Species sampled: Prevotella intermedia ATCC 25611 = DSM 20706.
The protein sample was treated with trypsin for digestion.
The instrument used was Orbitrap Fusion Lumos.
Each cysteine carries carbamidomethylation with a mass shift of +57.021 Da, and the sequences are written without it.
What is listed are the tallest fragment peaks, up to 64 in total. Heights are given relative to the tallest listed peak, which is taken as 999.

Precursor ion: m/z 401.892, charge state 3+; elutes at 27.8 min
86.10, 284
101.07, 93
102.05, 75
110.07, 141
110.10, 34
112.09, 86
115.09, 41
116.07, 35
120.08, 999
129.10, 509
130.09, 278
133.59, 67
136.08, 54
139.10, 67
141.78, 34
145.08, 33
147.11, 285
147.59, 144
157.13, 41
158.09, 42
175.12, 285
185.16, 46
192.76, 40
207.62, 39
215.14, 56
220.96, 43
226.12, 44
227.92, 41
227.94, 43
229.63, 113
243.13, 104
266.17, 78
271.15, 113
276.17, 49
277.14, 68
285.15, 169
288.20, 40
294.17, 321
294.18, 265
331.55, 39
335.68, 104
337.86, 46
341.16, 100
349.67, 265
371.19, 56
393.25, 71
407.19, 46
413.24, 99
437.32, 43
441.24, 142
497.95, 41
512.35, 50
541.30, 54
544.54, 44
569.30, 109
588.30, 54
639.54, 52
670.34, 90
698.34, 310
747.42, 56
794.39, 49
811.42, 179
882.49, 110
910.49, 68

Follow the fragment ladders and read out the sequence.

Precursor m/z 401.892, charge 3+, neutral mass 1202.654 Da.

The y series goes from the C-terminus, and its starting value is water plus a proton (19.018):
y1 147.11: +128.09 = K
y2 294.18: +147.07 = F
y3 393.25: +99.07 = V
Final y -> MH+: 810.41 = an unresolved gap

b series | from N-terminus | start H+ (1.007):
b2 294.17: +293.16 = a mass that would fit H + R
b3 441.24: +147.07 = F
b4 569.30: +128.06 = Q
b5 698.34: +129.04 = E
b6 811.42: +113.08 = L/I
b7 910.49: +99.07 = V
MH+ - H2O - last b ion: 275.16 = a mass that would fit F + K

From these steps alone: <gap 293.16>FQELVFK. Read L as L or I.

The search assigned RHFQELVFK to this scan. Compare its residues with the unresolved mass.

293.16 Da is RH, whose residues add up to 293.160.
The whole peptide comes to 1202.656 Da, against 1202.654 measured.

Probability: 0.99
Marked peaks:
| m/z | ion |
|---|---|
| 120.08 | imm F |
| 129.10 | y1-H2O |
| 294.17 | b2 |
| 698.34 | b5 |
| 147.11 | y1 |
| 86.10 | imm L/I |
| 130.09 | y1-NH3 |
| 349.67 | b5(2+) |
| 294.18 | y2 |
| 811.42 | b6 |
| 285.15 | b4(2+) |
| 147.59 | b2(2+) |
| 441.24 | b3 |
| 110.07 | imm H |
| 882.49 | a7 |
| 569.30 | b4 |
| 243.13 | internal EL |
| 341.16 | b5-NH3(2+) |
| 413.24 | a3 |
| 101.07 | imm Q |
| 670.34 | a5 |
| 112.09 | imm R-NH3 |
| 266.17 | a2 |
| 102.05 | imm E |
| 393.25 | y3 |
| 277.14 | b2-NH3 |
| 910.49 | b7 |
| 371.19 | internal QEL |
| 215.14 | internal EL-CO |
| 541.30 | a4 |
| 276.17 | y2-H2O |
| 794.39 | b6-NH3 |